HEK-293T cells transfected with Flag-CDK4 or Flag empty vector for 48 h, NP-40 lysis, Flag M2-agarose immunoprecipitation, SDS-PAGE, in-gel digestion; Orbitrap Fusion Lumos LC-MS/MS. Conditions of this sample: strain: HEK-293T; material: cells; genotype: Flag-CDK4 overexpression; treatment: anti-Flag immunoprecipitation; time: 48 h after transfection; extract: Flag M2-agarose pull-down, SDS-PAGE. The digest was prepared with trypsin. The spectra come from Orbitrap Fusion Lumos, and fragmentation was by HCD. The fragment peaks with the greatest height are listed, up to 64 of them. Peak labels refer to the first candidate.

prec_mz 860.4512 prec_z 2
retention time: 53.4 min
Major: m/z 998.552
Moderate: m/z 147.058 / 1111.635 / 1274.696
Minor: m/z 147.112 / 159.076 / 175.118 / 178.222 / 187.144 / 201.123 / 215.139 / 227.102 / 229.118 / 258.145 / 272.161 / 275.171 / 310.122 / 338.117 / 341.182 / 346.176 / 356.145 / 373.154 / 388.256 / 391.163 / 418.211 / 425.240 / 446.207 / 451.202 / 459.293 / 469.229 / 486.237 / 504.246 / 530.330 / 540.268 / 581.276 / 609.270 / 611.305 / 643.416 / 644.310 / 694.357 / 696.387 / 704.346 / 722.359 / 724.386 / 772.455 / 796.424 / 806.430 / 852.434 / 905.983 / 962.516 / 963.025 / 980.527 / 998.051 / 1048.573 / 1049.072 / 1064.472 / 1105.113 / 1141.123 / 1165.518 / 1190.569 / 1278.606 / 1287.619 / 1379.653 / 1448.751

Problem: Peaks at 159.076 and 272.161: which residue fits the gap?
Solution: The match is leucine or isoleucine (L/I): gap 113.085, residue mass 113.084.

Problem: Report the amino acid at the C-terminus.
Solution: That is lysine (K).

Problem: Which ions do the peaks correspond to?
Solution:
ion	m/z
y1	147.11
b2	159.08
internal PE	227.10
y2-NH3	258.15
b3	272.16
y2	275.17
internal C(pam)Y-CO	310.12
internal C(pam)Y	338.12
internal PEE	356.15
y3	388.26
a4	418.21
b4	446.21
internal LC(pam)Y	451.20
y4	459.29
internal LPEE	469.23
y5	530.33
internal PEELA	540.27
a5	581.28
b5	609.27
internal PEELAA	611.31
y6	643.42
a6	694.36
b6-H2O	704.35
b6	722.36
y7	772.46
y9	998.55
y10	1111.64
b10	1190.57
y11	1274.70
y12	1448.75

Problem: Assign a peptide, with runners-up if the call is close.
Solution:
1. TGLC(pam)YLPEELAALQK	fairly confident, 90%

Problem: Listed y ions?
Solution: y1, y2, y3, y4, y5, y6, y7, y9, y10, y11 and y12.